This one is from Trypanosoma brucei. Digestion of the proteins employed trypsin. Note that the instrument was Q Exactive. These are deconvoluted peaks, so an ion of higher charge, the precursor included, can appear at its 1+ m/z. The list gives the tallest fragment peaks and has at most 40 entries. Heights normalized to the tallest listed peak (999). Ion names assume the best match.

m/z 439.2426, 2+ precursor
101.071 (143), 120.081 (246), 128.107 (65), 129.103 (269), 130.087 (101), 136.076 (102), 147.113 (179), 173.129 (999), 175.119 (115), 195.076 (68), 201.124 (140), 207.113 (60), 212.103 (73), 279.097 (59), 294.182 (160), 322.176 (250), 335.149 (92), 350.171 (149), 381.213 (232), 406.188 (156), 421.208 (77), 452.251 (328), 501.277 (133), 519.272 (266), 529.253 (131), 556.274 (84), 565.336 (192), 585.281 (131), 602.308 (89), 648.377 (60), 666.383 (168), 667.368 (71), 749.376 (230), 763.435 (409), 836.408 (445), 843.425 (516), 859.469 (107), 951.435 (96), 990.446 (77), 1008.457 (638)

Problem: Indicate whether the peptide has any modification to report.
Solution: Nope.

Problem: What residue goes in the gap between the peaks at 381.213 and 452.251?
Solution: Subtraction gives 71.038, which matches the residue mass of alanine (A) (71.037).

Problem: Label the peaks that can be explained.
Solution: 120.081 imm(F); 129.103 y1-H2O; 130.087 y1-NH3; 147.113 y1; 195.076 b2-NH3; 212.103 b2; 294.182 y2; 381.213 y3; 452.251 y4; 565.336 y5; 648.377 y6-H2O; 666.383 y6; 763.435 y7

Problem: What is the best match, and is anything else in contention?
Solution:
  NPTLASFK [99%]

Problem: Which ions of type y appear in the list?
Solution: y1, y2, y3, y4, y5, y6 and y7.